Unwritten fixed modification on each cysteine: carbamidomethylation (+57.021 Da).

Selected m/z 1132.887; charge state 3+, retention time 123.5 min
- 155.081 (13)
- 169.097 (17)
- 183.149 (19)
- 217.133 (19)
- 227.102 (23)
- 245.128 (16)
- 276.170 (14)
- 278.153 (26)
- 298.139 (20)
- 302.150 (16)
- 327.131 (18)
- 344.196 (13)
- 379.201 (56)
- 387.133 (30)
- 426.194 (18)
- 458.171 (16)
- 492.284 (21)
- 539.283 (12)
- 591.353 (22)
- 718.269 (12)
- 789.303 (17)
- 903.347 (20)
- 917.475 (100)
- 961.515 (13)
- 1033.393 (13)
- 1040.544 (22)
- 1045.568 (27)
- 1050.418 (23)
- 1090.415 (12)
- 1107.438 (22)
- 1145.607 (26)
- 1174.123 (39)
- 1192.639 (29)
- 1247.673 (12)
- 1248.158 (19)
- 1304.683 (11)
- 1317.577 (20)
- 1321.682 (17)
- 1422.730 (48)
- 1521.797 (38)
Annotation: int(GP) = 155.081, b2 = 169.097, int(PF-CO) = 217.133, int(PE) = 227.102, int(PF) = 245.128, int(FK) = 276.170, y2 = 278.153, b3 = 298.139, int(FGP) = 302.150, int(PND) = 327.131, int(PFV) = 344.196, y3 = 379.201, int(PEC) = 387.133, b4 = 458.171, y4 = 492.284, int(PNDVI) = 539.283, y5 = 591.353, int(PECTTE) = 718.269, b7 = 789.303, b8 = 903.347, y8 = 917.475, y17²⁺ = 961.515, b9-NH3 = 1033.393, y19²⁺ = 1040.544, y9 = 1045.568, b9 = 1050.418, b10-NH3 = 1090.415, b10 = 1107.438, y21²⁺ = 1145.607, y22²⁺ = 1174.123, y10 = 1192.639, y24²⁺ = 1304.683, b12 = 1317.577, y11 = 1321.682, y12 = 1422.730, y13 = 1521.797
Suggested sequence: APECTTENFGPIGTGPFVVTEFKPNDVITMK
Reliability: 99%
Mods: only the fixed ones
Share of listed intensity explained: 93%
Bonds covered: 19 of 30
Taxon: Ruegeria pomeroyi

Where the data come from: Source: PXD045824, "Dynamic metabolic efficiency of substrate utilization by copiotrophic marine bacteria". The study covers Alteromonas macleodii and Ruegeria pomeroyi DSS-3. Recorded for this sample: strain: DSS-3; material: cells; medium: glucose + acetate. The proteins underwent trypsin digestion. Spectra from Orbitrap Fusion.